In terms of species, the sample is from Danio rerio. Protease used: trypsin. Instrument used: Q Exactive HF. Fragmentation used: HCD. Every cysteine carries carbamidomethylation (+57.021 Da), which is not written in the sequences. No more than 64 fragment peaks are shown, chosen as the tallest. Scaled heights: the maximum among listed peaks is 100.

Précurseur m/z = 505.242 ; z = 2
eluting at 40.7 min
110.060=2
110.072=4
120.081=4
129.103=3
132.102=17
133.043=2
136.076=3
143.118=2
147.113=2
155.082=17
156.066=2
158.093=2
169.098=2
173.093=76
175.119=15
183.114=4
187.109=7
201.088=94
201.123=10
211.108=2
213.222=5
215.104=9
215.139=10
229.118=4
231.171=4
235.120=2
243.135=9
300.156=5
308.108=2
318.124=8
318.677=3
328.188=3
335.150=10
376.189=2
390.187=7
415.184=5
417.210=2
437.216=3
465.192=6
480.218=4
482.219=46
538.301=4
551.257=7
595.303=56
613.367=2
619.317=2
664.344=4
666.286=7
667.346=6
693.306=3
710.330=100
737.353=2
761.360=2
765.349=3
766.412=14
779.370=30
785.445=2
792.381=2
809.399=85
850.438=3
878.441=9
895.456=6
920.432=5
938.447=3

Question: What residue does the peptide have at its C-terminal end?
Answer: Arginine [R].

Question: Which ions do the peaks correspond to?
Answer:
175.12 y1 +R
335.15 y2 +C
482.22 y3 +F
595.30 y4 +I
710.33 y5 +D
809.40 y6 +V
938.45 y7 +E
201.09 b2 +AE
300.16 b3 +V
415.18 b4 +D
158.09 y1-NH3
318.12 y2-NH3
465.19 y3-NH3
693.31 y5-NH3
920.43 y7-H2O
173.09 a2
187.11 int. VD-CO
201.12 int. EV-CO
211.11 int. EV-H2O
215.10 int. VD
229.12 int. EV
308.11 int. FC
328.19 int. VDI
376.19 int. DIF
120.08 Imm-F
133.04 Imm-C(cam)

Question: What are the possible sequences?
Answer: AEVDIFCR [secure]